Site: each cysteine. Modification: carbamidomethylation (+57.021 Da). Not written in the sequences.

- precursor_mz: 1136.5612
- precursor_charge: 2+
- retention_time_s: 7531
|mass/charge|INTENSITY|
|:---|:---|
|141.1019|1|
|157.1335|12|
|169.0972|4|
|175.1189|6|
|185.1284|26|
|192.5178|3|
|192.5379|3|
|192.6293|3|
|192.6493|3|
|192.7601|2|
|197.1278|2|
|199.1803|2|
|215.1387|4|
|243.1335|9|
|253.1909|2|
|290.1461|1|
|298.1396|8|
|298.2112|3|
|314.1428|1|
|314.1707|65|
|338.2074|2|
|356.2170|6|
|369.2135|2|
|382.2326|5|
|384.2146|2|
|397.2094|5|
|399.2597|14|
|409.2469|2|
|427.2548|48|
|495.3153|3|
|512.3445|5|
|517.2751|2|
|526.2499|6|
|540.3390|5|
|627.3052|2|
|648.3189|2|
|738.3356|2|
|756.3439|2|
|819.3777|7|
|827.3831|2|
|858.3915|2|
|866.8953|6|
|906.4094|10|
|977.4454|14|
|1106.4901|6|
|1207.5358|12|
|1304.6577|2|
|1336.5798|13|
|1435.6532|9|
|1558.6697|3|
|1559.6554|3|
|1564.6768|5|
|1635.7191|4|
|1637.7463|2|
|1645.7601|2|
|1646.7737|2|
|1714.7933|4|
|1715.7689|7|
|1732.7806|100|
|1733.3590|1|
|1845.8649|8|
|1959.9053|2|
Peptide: ALEIIPAEVETEASGNMNLDR
Confidence: 99%
Other candidates: none close
Elemental formula: C95H158N26O36S
Matched intensity: 88%
Bond coverage: 17 of 20
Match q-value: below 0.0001
Protein: Probable nicotinate-nucleotide pyrophosphorylase [carboxylating] (nadC, Q6MJL3)
Position in protein: 220-240
Taxon: Bdellovibrio bacteriovorus
Measured neutral mass: 2271.108 Da
Labelled peaks: {"175.12": "y1+ +R", "290.15": "y2+ +D", "517.28": "y4+ +NL", "648.32": "y5+ +M", "819.38": "y7+ +GN", "906.41": "y8+ +S", "977.45": "y9+ +A", "1106.49": "y10+ +E", "1207.54": "y11+ +T", "1336.58": "y12+ +E", "1435.65": "y13+ +V", "1564.68": "y14+ +E", "1635.72": "y15+ +A", "1732.78": "y16+ +P", "866.90": "y16++", "1845.86": "y17+ +I", "185.13": "b2+ +AL", "314.17": "b3+ +E", "427.25": "b4+ +I", "540.34": "b5+ +I", "1715.77": "y16-NH3+", "409.25": "b4-H2O+", "157.13": "a2+", "399.26": "a4+", "512.34": "a5+", "141.10": "int PA-CO", "169.10": "int PA", "215.14": "int LE-CO", "243.13": "int LE", "298.14": "int PAE", "338.21": "int LEI-H2O", "356.22": "int LEI", "397.21": "int PAEV", "526.25": "int PAEVE"}

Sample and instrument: The protein sample was treated with trypsin for digestion. Ions fragmented via HCD.